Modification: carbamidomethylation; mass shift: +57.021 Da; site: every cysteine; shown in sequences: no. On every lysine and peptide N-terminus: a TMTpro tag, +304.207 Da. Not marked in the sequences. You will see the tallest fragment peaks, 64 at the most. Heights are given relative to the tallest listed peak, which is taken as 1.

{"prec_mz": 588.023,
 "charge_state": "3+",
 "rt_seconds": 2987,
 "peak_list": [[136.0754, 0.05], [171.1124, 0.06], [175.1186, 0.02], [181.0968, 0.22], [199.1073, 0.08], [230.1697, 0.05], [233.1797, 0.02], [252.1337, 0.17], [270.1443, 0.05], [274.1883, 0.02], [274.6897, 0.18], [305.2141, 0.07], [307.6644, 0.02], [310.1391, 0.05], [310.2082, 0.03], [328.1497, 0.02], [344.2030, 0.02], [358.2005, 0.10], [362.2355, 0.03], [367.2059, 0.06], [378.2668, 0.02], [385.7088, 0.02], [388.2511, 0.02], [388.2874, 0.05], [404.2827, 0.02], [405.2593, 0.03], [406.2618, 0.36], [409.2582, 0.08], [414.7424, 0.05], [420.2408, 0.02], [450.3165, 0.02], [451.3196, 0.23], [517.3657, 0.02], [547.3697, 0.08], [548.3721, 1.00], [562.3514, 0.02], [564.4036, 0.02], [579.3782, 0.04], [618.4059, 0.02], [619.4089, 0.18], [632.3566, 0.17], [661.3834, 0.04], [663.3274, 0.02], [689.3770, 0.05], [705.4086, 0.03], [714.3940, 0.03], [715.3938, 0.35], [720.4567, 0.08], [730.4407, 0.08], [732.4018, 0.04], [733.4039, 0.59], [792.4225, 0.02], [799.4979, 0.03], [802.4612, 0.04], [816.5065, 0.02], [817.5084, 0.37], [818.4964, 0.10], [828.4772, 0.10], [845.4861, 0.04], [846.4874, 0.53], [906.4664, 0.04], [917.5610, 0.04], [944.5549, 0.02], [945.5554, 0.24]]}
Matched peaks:
y1+ 451.32
y2+ 548.37
y2++ 274.69
y3+ 619.41
y3++ 310.21
y4+ 720.46
y5+ 817.51
y5++ 409.26
b1+ 406.26
b3+ 632.36
b4+ 733.40
b5+ 846.49
b6+ 945.56
y5-H2O+ 799.50
b4-H2O+ 715.39
b5-H2O+ 828.48
a1+ 378.27
a4+ 705.41
a5+ 818.50
a6+ 917.56
int PT-CO 171.11
int PT-H2O 181.10
int PT 199.11
int PTA-H2O 252.13
int PTA 270.14
int PET-H2O 310.14
int PET 328.15
cleaved tag 305.21
Proposed peptides:
* TPETLVPTAPK | 99%
Elemental formula: C68[13C]14H138N14[15N]4O23
Intensity explained: 81%
From protein: Mediator of DNA damage checkpoint protein 1 (MDC1, Q14676)
Protein positions: 1403-1413
Organism: Homo sapiens
Order not shown by the fragments: P2-E3

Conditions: This one is from Homo sapiens. Conditions of this sample: strain: SK-N-BE(2)C; material: cells; medium: DMEM with 10% fetal bovine serum; mixed conditions: Regorafenib vs DMSO vehicle, DHODH shRNA knockdown vs LacZ control; fraction: fraction 7. The peptides come from proteins digested with trypsin. The mass spectrometer used was Orbitrap Fusion Lumos, with HCD as the fragmentation method.